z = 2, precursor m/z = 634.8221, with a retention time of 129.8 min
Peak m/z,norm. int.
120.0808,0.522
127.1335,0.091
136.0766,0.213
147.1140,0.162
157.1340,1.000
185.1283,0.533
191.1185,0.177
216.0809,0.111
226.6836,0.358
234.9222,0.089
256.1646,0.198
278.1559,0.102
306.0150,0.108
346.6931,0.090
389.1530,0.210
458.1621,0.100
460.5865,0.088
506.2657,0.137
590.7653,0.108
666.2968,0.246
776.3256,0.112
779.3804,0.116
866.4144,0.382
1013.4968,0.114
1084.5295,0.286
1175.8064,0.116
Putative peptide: AIAFSIC[+57.0215]DLMK
Est. probability: 0.99
Modified residues: carbamidomethylation on C7
Calculated mass: 1267.6305 Da
Cleavages seen: 8 of 10
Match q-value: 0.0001
Taxon: Homo sapiens
Measured neutral mass: 1267.630 Da
Peak assignments: 157.1340 [a2] | 185.1283 [b2] | 120.0808 [imm. F] | 866.4144 [y7] | 1084.5295 [y9] | 666.2968 [y5] | 389.1530 [IC[+57.0215]D internal] | 256.1646 [b3] | 147.1140 [y1] | 506.2657 [y4] | 779.3804 [y6] | 1013.4968 [y8] | 278.1559 [y2]

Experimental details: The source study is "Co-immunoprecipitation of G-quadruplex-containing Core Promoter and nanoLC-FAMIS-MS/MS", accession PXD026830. The origin of the sample is Homo sapiens. The study asks how G-quadruplex structures in core promoter DNA influence transcription by identifying nuclear proteins that bind a biotin-labeled G4-forming core promoter DNA. Pull-downs with HEK293T nuclear extract were done with or without the G4-stabilizing ligand TMPyP4 (20 µM). The sample: strain: HEK293T; material: nuclear extract; extract: pull-down with biotinylated G4-containing core promoter DNA; treatment: vehicle (DMSO). The proteins were cleaved with trypsin. Spectra from Orbitrap Exploris 480, fragmentation method HCD.